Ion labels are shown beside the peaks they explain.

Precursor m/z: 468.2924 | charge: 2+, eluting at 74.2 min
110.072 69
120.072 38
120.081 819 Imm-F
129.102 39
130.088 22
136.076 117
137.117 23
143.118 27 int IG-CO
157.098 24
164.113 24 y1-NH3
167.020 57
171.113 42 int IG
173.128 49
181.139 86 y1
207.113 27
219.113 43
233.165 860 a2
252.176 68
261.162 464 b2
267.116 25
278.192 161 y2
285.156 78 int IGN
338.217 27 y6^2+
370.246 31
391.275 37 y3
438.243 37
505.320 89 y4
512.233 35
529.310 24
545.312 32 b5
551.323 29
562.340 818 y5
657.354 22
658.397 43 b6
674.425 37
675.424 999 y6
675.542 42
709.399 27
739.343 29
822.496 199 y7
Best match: LFIGNLPR(+6.02)
P(correct): 99%
Next best: none close
Calculated monoisotopic mass: 934.5696 Da

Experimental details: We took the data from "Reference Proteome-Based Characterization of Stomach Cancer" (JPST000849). The sample was prepared from Homo sapiens. The sample: strain: SNU-1; material: cells; health: stomach cancer; fraction: fraction 7. Proteins were cut into peptides with trypsin. Instrument: Q Exactive (fragmentation by HCD).